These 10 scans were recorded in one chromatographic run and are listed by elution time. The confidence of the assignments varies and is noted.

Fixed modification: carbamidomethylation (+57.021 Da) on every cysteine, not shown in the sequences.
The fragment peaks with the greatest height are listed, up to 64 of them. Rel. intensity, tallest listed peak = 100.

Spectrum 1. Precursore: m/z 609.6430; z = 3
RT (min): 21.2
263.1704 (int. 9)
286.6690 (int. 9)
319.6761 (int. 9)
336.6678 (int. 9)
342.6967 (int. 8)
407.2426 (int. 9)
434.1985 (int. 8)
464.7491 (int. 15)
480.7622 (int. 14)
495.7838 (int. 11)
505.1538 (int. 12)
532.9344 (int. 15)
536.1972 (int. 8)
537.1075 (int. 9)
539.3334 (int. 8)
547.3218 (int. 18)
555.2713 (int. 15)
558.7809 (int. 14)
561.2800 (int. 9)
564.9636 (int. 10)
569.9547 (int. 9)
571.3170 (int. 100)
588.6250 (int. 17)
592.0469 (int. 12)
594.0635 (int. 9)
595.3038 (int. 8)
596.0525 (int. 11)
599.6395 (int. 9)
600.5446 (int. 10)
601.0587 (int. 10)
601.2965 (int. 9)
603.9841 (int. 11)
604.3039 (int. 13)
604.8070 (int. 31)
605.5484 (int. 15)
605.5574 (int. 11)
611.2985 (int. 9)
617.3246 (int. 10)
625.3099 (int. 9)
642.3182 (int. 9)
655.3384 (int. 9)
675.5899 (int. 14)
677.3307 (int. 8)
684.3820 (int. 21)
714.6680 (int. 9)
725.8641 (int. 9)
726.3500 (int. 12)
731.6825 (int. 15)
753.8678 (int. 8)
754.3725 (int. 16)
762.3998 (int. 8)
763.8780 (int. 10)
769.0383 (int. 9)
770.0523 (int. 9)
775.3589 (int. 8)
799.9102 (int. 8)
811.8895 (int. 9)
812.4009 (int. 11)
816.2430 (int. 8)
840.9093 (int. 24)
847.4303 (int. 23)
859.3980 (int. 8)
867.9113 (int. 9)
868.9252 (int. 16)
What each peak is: y6++ at 342.6967, b7++ at 434.1985, y8++ at 480.7622, y5 at 547.3218, y6 at 684.3820, b14++ at 840.9093, y7 at 847.4303
Hits:
1. TEDRLHDLYHANSKK [very likely]

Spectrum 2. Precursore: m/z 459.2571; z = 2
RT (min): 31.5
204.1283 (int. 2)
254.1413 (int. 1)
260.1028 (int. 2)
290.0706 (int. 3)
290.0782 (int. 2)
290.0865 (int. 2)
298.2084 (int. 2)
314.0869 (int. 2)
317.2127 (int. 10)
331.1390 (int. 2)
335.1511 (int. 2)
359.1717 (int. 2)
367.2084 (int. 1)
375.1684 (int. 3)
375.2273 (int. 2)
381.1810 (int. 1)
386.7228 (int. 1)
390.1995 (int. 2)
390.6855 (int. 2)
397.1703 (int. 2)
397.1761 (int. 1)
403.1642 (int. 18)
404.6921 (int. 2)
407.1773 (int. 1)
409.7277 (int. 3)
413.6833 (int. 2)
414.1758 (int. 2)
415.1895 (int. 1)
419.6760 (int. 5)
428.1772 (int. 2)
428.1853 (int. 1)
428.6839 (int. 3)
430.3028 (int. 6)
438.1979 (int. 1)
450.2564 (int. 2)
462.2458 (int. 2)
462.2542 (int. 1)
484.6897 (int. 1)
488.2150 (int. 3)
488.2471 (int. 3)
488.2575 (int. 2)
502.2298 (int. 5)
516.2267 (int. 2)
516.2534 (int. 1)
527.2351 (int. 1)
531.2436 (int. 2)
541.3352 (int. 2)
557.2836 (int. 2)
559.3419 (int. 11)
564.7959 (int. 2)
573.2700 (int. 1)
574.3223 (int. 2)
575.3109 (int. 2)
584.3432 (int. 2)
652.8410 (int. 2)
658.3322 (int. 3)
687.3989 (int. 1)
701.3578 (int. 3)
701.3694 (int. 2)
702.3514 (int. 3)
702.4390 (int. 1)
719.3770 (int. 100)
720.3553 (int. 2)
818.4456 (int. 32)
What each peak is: CE internal at 290.0782, y3 at 317.2127, b3 at 359.1717, CEI internal at 403.1642, y7++ at 409.7277, y4 at 430.3028, precursor-H2O++ at 450.2564, b4 at 488.2150, VCEI internal at 502.2298, y5-H2O at 541.3352, y5 at 559.3419, y6-H2O at 701.3694, y6-NH3 at 702.3514, y6 at 719.3770, y7 at 818.4456
Hits:
1. VVCEILGK [near certain]

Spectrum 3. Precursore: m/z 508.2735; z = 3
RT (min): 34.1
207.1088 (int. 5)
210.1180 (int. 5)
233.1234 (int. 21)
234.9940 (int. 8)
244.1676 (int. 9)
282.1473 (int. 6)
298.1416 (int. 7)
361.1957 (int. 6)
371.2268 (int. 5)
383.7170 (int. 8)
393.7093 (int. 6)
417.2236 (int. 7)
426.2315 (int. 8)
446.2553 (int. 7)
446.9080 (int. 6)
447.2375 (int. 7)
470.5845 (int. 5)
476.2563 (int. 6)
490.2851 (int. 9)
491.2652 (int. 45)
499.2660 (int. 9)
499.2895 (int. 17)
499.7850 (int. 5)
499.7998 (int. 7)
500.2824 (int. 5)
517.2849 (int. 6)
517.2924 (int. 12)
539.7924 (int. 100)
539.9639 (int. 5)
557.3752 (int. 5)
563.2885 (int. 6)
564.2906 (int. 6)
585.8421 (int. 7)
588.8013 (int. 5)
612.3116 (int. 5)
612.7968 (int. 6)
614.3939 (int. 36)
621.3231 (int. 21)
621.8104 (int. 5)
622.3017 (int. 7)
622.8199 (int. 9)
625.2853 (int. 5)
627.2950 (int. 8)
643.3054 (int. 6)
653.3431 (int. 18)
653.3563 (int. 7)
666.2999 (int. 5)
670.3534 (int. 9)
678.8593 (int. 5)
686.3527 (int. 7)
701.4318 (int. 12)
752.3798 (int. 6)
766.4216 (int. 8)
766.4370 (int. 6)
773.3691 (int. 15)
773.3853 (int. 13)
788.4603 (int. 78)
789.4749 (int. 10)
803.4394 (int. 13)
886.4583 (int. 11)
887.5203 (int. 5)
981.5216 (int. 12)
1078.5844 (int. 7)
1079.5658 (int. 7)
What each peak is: y7++ at 383.7170, y4 at 417.2236, y14+++ at 470.5845, y10++ at 491.2652, y5-NH3 at 499.2660, y11++ at 539.7924, y12-H2O++ at 612.3116, y12++ at 621.3231, y6 at 653.3431, b7 at 686.3527, y7 at 766.4370, y10 at 981.5216, y11 at 1078.5844
Hits:
1. LAPYPSGALHVGNAR [near certain]

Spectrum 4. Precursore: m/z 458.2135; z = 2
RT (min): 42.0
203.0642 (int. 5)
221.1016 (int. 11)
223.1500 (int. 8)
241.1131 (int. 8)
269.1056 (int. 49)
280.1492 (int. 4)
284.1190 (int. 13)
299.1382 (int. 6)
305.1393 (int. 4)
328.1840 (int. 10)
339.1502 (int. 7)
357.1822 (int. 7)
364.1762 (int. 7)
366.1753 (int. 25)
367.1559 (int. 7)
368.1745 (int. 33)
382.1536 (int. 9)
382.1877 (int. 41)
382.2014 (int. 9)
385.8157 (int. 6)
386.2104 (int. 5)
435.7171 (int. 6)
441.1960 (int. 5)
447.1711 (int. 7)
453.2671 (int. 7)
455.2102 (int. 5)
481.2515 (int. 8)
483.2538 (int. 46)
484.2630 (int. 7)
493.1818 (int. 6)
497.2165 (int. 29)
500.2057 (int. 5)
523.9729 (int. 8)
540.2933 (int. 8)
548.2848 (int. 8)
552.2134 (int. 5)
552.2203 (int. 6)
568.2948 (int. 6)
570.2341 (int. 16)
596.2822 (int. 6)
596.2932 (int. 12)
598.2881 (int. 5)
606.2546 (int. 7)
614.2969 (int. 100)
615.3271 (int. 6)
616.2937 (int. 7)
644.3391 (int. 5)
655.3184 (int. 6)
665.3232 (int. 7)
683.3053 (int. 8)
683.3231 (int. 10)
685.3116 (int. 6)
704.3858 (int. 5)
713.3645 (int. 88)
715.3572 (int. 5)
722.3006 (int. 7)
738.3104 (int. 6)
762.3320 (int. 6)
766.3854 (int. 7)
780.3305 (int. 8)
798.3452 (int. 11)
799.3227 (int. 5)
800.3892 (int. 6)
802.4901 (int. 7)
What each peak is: b2 at 203.0642, MH-CO internal at 241.1131, MH internal at 269.1056, b3-H2O at 284.1190, y3-H2O at 328.1840, y6++ at 357.1822, HLD internal at 366.1753, VMH internal at 368.1745, MHL internal at 382.1877, SVMH internal at 455.2102, y4 at 483.2538, MHLD internal at 497.2165, b5-H2O at 552.2203, b5 at 570.2341, y5-H2O at 596.2822, y5 at 614.2969, a6 at 655.3184, b6 at 683.3231, y6 at 713.3645, b7-H2O at 780.3305, b7 at 798.3452, y7 at 800.3892
Hits:
1. DSVMHLDV [near certain]

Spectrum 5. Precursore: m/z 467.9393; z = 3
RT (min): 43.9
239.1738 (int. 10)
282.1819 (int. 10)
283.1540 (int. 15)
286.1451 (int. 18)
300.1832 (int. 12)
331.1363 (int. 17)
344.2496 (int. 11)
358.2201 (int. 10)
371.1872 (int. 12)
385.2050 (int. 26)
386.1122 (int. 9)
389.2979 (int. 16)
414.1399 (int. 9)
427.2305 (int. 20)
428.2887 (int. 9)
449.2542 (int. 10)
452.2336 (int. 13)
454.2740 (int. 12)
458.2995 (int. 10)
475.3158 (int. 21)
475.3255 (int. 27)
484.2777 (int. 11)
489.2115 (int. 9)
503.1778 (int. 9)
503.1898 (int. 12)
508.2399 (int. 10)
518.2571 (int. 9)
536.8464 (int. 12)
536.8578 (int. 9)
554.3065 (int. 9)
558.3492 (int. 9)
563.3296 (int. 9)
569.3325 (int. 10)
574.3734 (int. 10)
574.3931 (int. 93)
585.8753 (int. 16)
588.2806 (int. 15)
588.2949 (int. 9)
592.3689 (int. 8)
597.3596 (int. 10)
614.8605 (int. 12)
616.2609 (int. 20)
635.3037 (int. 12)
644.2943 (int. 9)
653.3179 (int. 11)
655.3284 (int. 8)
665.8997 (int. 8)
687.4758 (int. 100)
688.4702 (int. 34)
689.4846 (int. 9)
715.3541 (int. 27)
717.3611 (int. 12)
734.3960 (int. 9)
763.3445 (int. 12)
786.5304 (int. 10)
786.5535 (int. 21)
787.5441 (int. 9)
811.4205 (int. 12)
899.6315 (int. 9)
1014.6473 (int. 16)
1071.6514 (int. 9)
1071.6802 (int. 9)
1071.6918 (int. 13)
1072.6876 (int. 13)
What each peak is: VSIK internal at 428.2887, y4-NH3 at 458.2995, y4 at 475.3255, b5 at 503.1898, y5 at 574.3931, y11++ at 585.8753, y12++ at 665.8997, y6 at 687.4758, b7 at 715.3541, y7 at 786.5535, y8 at 899.6315, y9 at 1014.6473, y10 at 1071.6802
Hits:
1. ACVGDLVIVSIKK [near certain]

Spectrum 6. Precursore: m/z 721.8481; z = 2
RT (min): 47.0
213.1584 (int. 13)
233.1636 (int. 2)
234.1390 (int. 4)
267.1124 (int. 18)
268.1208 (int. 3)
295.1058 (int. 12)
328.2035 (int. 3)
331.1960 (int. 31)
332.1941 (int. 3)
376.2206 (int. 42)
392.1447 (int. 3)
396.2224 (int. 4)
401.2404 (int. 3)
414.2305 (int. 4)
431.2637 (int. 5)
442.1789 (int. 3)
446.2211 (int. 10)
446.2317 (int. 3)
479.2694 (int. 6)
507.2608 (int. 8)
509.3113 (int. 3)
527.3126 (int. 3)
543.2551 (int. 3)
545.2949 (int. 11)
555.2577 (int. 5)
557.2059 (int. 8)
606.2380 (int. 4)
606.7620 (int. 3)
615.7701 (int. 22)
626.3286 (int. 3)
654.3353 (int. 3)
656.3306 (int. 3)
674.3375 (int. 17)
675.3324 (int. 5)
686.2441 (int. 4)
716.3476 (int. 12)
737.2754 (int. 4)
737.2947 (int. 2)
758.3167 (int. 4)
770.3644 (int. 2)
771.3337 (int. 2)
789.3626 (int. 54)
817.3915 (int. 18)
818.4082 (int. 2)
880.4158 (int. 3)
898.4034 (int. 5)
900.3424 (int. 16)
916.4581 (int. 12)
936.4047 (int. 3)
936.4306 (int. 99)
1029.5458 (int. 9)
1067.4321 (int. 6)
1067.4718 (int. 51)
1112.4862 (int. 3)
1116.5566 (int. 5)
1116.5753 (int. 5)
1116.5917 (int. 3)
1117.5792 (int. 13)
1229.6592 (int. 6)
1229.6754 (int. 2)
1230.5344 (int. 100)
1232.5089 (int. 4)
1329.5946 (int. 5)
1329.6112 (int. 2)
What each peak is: b2 at 213.1584, y3 at 331.1960, b3 at 376.2206, FDE internal at 392.1447, YMF internal at 442.1789, y4 at 446.2211, a4 at 479.2694, b4 at 507.2608, y5 at 545.2949, YMFD internal at 557.2059, y10-H2O++ at 606.7620, y10++ at 615.7701, b5 at 654.3353, y6-H2O at 656.3306, y6 at 674.3375, y7 at 789.3626, b7 at 898.4034, y8 at 936.4306, y9 at 1067.4718, b9 at 1112.4862, y10 at 1230.5344, y11 at 1329.6112
Hits:
1. IVYMFDEVDPSK [near certain]

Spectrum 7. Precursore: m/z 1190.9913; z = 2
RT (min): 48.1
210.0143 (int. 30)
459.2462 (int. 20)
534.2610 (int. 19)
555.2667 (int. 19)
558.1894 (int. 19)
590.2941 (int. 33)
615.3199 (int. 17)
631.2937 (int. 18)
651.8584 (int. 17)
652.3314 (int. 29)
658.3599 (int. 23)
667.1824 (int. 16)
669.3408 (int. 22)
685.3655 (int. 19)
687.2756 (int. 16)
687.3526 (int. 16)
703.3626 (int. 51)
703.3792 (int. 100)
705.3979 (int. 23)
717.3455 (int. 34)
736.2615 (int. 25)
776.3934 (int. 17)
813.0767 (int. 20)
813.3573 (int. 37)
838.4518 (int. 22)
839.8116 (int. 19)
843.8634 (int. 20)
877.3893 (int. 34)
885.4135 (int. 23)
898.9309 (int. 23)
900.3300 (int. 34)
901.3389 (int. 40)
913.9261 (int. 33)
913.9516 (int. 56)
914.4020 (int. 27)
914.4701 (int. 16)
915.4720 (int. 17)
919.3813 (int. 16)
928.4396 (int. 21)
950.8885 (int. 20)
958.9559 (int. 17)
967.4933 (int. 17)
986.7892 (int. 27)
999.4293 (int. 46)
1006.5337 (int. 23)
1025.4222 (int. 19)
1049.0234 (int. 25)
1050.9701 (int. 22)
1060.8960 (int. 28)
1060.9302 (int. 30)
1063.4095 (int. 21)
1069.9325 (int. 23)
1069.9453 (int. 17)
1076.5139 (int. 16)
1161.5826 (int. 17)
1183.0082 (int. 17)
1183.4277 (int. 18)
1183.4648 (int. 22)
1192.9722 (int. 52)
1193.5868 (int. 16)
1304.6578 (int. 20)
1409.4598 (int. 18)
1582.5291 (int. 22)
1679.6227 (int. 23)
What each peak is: b5 at 590.2941, b6-H2O at 685.3655, b6 at 703.3792, y14++ at 839.8116, y8 at 900.3300, b8 at 915.4720, y18++ at 1060.9302, y9 at 1063.4095
Hits:
1. FLSQNLPDGCWYGCSMSCAK [very likely]

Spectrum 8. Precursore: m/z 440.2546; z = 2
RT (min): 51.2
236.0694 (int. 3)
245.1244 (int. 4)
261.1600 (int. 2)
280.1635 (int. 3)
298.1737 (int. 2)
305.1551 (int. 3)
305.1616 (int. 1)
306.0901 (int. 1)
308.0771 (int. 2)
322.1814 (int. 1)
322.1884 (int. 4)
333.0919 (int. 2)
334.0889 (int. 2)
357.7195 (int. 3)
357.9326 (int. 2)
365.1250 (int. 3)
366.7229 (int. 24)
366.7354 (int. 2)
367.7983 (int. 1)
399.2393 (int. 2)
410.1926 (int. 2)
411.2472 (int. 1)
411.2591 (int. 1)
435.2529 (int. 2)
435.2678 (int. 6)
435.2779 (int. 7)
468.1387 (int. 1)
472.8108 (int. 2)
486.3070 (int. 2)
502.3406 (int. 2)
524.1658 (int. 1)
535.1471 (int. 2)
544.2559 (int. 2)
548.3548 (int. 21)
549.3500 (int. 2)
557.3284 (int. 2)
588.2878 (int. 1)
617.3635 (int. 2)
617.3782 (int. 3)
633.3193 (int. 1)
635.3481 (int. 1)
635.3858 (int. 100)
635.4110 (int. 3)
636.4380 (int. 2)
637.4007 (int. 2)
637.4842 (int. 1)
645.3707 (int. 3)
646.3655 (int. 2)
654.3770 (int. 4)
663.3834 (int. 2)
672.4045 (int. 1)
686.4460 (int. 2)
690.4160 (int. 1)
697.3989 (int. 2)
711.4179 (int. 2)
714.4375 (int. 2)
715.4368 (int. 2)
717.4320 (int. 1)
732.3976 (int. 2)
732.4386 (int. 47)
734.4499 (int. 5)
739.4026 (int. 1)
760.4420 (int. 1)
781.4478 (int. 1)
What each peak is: b2 at 245.1244, IF internal at 261.1600, PSL-H2O internal at 280.1635, PSL internal at 298.1737, y2-NH3 at 305.1616, y2 at 322.1884, y6-H2O++ at 357.7195, y6++ at 366.7229, PSLI internal at 411.2591, y3 at 435.2678, y4 at 548.3548, y5-H2O at 617.3782, y5 at 635.3858, y6 at 732.4386
Hits:
1. FPSLIFR [near certain]

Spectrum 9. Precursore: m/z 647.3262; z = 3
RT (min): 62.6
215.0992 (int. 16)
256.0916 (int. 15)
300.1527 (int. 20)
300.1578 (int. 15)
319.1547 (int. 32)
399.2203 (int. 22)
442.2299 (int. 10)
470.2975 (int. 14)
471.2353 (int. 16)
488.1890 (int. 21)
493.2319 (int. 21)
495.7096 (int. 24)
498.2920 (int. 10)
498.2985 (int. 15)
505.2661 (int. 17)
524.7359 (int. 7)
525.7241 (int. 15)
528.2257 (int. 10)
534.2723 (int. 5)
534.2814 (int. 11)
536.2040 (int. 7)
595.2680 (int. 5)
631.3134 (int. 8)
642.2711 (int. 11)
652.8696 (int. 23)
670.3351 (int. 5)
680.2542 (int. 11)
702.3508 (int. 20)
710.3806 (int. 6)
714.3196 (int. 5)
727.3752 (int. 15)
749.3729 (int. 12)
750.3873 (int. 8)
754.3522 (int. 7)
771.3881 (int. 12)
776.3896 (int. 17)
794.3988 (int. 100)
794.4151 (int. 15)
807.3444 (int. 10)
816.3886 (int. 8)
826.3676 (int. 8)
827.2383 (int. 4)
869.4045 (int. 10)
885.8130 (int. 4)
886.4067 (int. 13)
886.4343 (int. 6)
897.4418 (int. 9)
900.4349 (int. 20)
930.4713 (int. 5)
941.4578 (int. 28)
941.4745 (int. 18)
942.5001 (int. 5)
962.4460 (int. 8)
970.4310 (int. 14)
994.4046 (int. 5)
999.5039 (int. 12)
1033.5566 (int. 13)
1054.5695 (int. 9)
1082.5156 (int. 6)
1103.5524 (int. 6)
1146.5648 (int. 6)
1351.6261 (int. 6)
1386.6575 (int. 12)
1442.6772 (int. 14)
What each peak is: b3 at 300.1578, b4 at 399.2203, a5 at 470.2975, y8++ at 471.2353, b5 at 498.2920, b7 at 670.3351, b8 at 771.3881, y7-H2O at 776.3896, y7 at 794.3988, y16-H2O++ at 869.4045, b9 at 886.4067, y8 at 941.4745, b10 at 999.5039, y9 at 1054.5695, b11 at 1146.5648, y13 at 1442.6772
Hits:
1. AIDVVGDTDIFFNTIGDK [very likely]

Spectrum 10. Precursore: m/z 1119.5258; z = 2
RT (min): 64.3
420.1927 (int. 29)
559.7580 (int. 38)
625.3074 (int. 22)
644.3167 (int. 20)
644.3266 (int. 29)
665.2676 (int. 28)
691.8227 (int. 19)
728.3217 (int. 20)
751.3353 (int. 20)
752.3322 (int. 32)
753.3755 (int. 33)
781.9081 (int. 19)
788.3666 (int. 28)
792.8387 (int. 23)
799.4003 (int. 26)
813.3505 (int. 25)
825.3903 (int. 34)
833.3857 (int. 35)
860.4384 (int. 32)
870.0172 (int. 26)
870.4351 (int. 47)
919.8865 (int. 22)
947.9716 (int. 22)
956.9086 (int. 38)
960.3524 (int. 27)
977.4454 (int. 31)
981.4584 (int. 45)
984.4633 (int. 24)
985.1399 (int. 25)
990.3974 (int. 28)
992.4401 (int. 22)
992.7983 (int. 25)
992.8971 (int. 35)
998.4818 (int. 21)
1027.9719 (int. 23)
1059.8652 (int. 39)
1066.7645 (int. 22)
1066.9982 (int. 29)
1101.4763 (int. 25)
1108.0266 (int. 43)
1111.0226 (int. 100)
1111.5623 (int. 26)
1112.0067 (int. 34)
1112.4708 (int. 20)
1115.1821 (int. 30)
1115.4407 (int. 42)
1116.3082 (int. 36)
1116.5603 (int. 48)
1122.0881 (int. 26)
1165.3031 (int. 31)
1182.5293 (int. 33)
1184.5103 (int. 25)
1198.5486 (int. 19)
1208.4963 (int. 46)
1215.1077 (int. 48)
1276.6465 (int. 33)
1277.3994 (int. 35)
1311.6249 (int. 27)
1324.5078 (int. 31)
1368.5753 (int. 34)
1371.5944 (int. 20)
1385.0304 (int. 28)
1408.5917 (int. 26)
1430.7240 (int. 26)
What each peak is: b7-H2O at 625.3074, y5-NH3 at 644.3167, y7 at 833.3857, b9 at 870.4351, precursor-NH3++ at 1111.0226, y10 at 1182.5293, y11 at 1368.5753
Hits:
1. ALTGGGWNIWADYGDIMNQR [toss-up]

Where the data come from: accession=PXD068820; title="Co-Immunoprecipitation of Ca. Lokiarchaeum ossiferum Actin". Taxonomy: Candidatus Lokiarchaeum ossiferum. Experimental condition: material: formaldehyde-crosslinked cell lysate; treatment: anti-Lokiactin antibody pull-down; extract: immunoprecipitation, on-bead digest. enzyme=trypsin. Data were collected on timsTOF HT.